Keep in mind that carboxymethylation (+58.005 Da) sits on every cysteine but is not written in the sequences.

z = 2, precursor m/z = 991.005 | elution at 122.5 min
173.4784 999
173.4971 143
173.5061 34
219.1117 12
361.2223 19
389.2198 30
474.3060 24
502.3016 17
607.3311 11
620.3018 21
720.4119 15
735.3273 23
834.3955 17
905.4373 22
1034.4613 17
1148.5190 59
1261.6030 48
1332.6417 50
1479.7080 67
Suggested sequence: FALGIFAINEAVDSGDVSR
How sure: 99%
Mods: none
Formula: C88H137N23O29
Monoisotopic mass: 1979.9953 Da
Bond coverage: 12 of 18
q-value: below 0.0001
Order not shown by the fragments: F1-A2, L3-G4, S14-D16, V17-R19
Identified fragments: 219.11 b2; 361.22 y3; 389.22 b4; 474.31 a5; 502.30 b5; 620.30 y6; 720.41 b7; 735.33 y7; 834.40 y8; 905.44 y9; 1034.46 y10; 1148.52 y11; 1261.60 y12; 1332.64 y13; 1479.71 y14

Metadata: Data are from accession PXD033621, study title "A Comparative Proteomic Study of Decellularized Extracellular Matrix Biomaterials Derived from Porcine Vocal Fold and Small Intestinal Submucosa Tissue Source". Biological source: Sus scrofa. Recorded for this sample: material: vocal fold; treatment: native (not decellularized). The peptides result from digestion with trypsin. Analysis was carried out on Orbitrap Fusion.